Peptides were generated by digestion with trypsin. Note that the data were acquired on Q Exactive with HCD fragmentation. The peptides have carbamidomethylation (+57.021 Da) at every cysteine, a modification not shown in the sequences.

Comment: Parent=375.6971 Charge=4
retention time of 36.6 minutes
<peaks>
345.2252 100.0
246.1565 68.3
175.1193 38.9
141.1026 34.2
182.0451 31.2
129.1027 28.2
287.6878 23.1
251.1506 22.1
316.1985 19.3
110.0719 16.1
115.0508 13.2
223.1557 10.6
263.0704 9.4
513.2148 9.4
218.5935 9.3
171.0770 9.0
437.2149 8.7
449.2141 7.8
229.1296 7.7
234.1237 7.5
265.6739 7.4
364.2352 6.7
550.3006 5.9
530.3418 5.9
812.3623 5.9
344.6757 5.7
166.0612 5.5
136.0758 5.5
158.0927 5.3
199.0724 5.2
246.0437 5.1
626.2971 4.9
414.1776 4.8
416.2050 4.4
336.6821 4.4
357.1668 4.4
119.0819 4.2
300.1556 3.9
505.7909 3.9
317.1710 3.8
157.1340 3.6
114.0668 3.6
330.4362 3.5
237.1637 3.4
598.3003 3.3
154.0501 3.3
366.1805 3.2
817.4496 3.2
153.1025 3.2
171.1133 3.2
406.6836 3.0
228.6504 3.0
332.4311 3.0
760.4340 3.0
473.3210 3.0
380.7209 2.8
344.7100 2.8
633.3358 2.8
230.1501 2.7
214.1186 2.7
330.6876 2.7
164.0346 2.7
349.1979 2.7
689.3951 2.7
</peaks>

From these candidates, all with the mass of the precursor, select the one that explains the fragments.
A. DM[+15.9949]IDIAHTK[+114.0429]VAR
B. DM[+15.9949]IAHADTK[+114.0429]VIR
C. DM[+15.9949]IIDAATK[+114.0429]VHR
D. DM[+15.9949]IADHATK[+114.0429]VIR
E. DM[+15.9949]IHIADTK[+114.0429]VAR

E fits best.

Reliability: 99%
What each peak is: y3+ = 345.2252 | y2+ = 246.1565 | y1+ = 175.1193 | internal IH = 251.1506 | imm(H) = 110.0719 | internal IH-CO = 223.1557 | b2+ = 263.0704 | b4+ = 513.2148 | internal HIAD = 437.2149 | b4-CH4SO+ = 449.2141 | y2-NH3+ = 229.1296 | internal IHI = 364.2352 | b7+ = 812.3623 | y1-NH3+ = 158.0927 | b2-CH4SO+ = 199.0724 | b5+ = 626.2971 | internal IAD = 300.1556 | a5+ = 598.3003 | internal VA = 171.1133 | b7++ = 406.6836 | y5++ = 344.7100 | b6-CH4SO+ = 633.3358